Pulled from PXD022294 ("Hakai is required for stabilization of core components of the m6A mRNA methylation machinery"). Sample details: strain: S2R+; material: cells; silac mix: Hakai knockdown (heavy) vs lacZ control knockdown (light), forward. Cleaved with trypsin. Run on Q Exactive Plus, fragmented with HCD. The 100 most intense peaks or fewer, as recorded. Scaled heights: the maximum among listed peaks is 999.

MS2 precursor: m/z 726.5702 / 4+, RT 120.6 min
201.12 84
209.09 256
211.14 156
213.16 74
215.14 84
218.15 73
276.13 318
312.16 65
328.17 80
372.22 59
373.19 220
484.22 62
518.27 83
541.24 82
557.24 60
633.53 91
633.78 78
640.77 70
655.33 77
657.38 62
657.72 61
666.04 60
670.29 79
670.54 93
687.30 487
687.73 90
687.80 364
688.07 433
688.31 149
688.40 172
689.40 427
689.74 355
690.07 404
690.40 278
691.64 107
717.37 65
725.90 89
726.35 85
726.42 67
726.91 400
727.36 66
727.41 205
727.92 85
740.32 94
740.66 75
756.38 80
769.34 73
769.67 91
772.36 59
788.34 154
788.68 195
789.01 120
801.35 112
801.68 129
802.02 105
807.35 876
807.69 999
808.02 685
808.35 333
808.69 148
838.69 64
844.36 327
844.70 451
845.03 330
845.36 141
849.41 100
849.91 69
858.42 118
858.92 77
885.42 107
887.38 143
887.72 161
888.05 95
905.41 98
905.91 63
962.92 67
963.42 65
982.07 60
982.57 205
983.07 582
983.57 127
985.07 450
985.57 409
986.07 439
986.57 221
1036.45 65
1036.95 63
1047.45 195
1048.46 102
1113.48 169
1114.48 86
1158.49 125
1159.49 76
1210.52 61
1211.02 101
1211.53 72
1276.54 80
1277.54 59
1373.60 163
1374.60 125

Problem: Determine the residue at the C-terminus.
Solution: It is lysine (K).

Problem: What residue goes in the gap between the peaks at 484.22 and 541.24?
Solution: The separation is 57.02, consistent with glycine (G) at residue mass 57.02.

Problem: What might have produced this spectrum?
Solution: (pyro)-QPFQGGSFFDHEGLPYC(nem)ETHYHAK (0.99)

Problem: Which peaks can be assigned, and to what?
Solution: 218.15 is y2, 518.27 is y4, 655.33 is y5, 328.17 is y5^2+, 756.38 is y6, 885.42 is y7, 1113.48 is y8, 557.24 is y8^2+, 1276.54 is y9, 1373.60 is y10, 687.30 is y10^2+, 772.36 is y12^2+, 905.41 is y14^2+, 962.92 is y15^2+, 1036.45 is y16^2+, 740.32 is y17^3+, 769.34 is y18^3+, 788.34 is y19^3+, 1210.52 is y20^2+, 807.35 is y20^3+, 209.09 is b2, 484.22 is b4, 541.24 is b5, 201.12 is y2-NH3, 887.38 is b16-NH3^2+, 373.19 is internal PFQ, 687.80 is y10^2+ iso1, 688.31 is y10^2+ iso2, 769.67 is y18^3+ iso1, 788.68 is y19^3+ iso1, 789.01 is y19^3+ iso2, 807.69 is y20^3+ iso1, 808.02 is y20^3+ iso2, 808.35 is y20^3+ iso3, 905.91 is y14^2+ iso1, 963.42 is y15^2+ iso1, 1036.95 is y16^2+ iso1, 1114.48 is y8 iso1, 1211.02 is y20^2+ iso1, 1211.53 is y20^2+ iso2, 1277.54 is y9 iso1, 1374.60 is y10 iso1